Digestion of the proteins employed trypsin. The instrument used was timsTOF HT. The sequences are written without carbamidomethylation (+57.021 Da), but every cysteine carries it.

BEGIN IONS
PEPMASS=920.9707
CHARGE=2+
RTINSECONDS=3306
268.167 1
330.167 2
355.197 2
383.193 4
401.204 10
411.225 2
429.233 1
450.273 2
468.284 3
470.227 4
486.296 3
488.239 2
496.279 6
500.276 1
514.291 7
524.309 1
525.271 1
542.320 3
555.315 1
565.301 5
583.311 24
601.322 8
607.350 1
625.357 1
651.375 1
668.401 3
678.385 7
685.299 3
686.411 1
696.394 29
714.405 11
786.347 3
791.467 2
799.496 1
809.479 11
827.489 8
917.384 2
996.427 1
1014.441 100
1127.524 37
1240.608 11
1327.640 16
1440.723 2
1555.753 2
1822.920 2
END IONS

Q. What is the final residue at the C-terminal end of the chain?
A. Lysine, i.e. K.

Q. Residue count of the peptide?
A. It has 17 residues.

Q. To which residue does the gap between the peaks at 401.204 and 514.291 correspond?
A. Difference 113.087, in line with leucine or isoleucine (L/I) (residue mass 113.084).

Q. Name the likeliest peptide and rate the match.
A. {"ATIDLSIIPMTCGSSFK": "secure"}

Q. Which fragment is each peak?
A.
- y5, 525.271
- y6, 685.299
- y7, 786.347
- y8, 917.384
- y9, 1014.441
- y10, 1127.524
- y11, 1240.608
- y12, 1327.640
- y13, 1440.723
- y14, 1555.753
- b4, 401.204
- b5, 514.291
- b6, 601.322
- b7, 714.405
- b8, 827.489
- y9-H2O, 996.427
- b3-H2O, 268.167
- b4-H2O, 383.193
- b5-H2O, 496.279
- b6-H2O, 583.311
- b7-H2O, 696.394
- b8-H2O, 809.479
- a5, 486.296
- a7, 686.411
- a8, 799.496
- internal TID, 330.167
- internal IDLS, 429.233

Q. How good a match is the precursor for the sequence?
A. The theoretical value, m/z 920.9628, yields a relative error of +8.6 ppm.